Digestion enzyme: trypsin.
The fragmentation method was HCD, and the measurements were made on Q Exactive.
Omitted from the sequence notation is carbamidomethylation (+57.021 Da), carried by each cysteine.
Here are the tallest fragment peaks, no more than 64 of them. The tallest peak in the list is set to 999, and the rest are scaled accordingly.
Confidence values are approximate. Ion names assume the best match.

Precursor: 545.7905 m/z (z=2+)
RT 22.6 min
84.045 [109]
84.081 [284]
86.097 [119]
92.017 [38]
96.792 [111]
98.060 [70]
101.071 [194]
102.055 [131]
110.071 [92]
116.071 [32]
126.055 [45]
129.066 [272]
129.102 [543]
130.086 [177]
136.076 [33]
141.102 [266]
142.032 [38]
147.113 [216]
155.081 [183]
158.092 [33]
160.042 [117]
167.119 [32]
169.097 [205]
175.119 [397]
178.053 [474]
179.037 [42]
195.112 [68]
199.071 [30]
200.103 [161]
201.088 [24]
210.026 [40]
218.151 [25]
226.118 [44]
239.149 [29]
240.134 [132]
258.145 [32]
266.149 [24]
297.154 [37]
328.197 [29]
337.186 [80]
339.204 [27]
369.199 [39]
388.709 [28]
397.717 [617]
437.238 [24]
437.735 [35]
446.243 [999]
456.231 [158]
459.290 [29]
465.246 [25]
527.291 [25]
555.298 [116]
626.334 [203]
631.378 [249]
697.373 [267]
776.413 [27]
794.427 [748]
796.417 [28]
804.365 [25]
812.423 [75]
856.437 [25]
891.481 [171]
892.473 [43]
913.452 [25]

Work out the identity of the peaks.
175.119 → y1
369.199 → y3
456.231 → y4
555.298 → y5
626.334 → y6
697.373 → y7
794.427 → y8
397.717 → y8++
891.481 → y9
446.243 → y9++
129.066 → b2
200.103 → b3
297.154 → b4
465.246 → b6
158.092 → y1-NH3
776.413 → y8-H2O
388.709 → y8-H2O++
437.238 → y9-H2O++
101.071 → a2
141.102 → int. AP-CO
167.119 → int. PP-CO
169.097 → int. AP
195.112 → int. PP
240.134 → int. AAP
258.145 → int. AVS
266.149 → int. APP
337.186 → int. AAPP
339.204 → int. PAAV
110.071 → immonium H

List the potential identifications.
GAAPPAAVSGHR
P(correct): 99%

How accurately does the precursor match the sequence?
Theoretical m/z = 545.7912, thus error = -1.4 ppm.

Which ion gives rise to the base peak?
The ion y9++ accounts for m/z 446.243: the last 9 residues (PPAAVSGHR), charge 2+.

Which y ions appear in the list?
y1, y3, y4, y5, y6, y7, y8 and y9.